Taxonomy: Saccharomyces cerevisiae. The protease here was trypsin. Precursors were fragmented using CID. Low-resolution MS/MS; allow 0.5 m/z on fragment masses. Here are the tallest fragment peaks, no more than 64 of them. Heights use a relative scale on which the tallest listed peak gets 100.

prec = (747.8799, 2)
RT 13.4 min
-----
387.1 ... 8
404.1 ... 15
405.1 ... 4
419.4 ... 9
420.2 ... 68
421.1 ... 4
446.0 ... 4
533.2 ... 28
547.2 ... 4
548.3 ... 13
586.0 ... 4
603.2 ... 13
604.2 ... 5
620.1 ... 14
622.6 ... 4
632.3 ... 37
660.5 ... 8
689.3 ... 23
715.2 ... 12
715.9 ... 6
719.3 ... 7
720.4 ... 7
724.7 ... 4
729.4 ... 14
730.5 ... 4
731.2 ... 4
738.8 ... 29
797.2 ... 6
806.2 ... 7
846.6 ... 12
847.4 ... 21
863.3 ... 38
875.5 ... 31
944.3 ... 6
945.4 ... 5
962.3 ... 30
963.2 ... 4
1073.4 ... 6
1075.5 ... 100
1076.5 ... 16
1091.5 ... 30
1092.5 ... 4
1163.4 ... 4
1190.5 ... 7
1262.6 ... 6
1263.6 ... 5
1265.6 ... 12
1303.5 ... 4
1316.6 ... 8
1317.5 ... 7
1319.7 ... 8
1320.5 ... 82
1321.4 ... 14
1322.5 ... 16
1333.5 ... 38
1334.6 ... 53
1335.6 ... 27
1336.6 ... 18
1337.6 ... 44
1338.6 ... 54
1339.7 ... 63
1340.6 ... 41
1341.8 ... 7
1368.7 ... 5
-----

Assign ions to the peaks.
  404.1 y3
  620.1 y5
  806.2 y6
  863.3 y7
  962.3 y8
  1075.5 y9
  420.2 b1
  632.3 b3
  689.3 b4
  875.5 b5
  1091.5 b7
  1320.5 b9
  387.1 y3-NH3
  603.2 y5-NH3
  944.3 y8-H2O
  1303.5 b9-NH3
  847.4 a5
  533.2 b2 or y4
  738.8 precursor-H2O^2
  405.1 y3 13C
  421.1 b1 13C
  604.2 y5-NH3 13C
  945.4 y8-H2O 13C
  963.2 y8 13C
  1076.5 y9 13C
  1092.5 b7 13C
  1321.4 b9 13C

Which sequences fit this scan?
1) (itraq8)-DIVGWSENDR (almost certain, 99%)

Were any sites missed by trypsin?
Zero.

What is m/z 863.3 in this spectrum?
m/z 863.3: y7, the last 7 residues (GWSENDR), charge 1+.